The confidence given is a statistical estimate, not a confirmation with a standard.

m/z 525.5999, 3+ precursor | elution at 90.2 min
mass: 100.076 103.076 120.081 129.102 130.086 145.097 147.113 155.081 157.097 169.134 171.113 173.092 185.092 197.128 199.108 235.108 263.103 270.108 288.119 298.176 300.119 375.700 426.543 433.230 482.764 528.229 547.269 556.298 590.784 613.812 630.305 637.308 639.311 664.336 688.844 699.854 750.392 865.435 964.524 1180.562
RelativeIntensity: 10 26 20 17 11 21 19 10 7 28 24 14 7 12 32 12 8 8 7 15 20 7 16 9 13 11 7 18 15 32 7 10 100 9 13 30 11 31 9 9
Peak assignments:
- 147.113: y1
- 637.308: y5
- 750.392: y6
- 375.700: y6++
- 547.269: y9++
- 1180.562: y10
- 590.784: y10++
- 639.311: y11++
- 426.543: y11+++
- 688.844: y12++
- 199.108: b2
- 298.176: b3
- 129.102: y1-H2O
- 130.086: y1-NH3
- 630.305: y11-H2O++
- 171.113: a2
- 157.097: internal PS-CO
- 169.134: internal PV-CO
- 185.092: internal PS
- 197.128: internal PV
- 300.119: internal PSD
- 528.229: internal PSDID
Peptide: TPVPSDIDISRSC[Carbamidomethyl]K
Reliability: 99%
Mods: carbamidomethylation on C13; Theoretical neutral mass: 1573.7770 Da; Bonds covered: 7 of 13; Measured neutral mass: 1573.778 Da; Order taken from the database: T1-P2, D6-D8, S10-C13

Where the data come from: The sample was prepared from Homo sapiens. The sample: method: Q Exactive, LC-MS/MS. Enzymatic digestion was performed using trypsin. These are HCD spectra.